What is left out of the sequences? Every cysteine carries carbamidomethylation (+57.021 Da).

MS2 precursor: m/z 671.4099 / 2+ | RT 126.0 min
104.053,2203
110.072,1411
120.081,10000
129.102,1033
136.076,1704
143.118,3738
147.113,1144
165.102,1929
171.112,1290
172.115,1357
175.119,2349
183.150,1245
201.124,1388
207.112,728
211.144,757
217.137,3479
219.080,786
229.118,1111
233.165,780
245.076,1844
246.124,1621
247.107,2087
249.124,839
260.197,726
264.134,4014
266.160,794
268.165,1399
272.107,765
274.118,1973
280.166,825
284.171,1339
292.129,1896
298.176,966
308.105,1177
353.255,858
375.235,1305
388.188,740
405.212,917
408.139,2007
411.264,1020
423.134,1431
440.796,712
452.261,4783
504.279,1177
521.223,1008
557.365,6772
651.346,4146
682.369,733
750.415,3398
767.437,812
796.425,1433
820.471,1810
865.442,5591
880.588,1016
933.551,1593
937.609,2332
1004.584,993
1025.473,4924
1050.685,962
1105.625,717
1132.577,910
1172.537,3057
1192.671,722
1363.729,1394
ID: QYIGPIIPSILK, 99%
Mods: none
Calculated mass: 1340.8068 Da
Error: -1.1 ppm
Explained intensity: 25%
Cleavages seen: 6 of 11
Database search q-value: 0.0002
Protein match: Uncharacterized protein (DPMN_011188, A0A9D4N5L9)
Protein positions: 61-72
Peak labels:
- 147.113: y1
- 260.197: y2
- 557.365: y5
- 880.588: y8
- 440.796: y8^2
- 937.609: y9
- 1050.685: y10
- 292.129: b2
- 405.212: b3
- 129.102: y1-18
- 274.118: b2-18
- 388.188: b3-17
- 767.437: b7-18
- 264.134: a2
- 268.165: int IGP
- 280.166: int IPS-18
- 298.176: int IPS
- 136.076: imm(Y)
Probably mixed in: GIFCDVFETVR, 2+, precursor 671.83. Ions: b2 171.112, y1 175.119, y3 375.235, y4 504.279, y5 651.346, y6 750.415, y7 865.442, y8 1025.473, y9 1172.537

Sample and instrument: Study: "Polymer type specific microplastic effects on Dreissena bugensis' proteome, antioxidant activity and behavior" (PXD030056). The sample under study is from Dreissena rostriformis bugensis. The sample: material: digestive gland. The protease here was trypsin. The measurements were made on Q Exactive HF-X.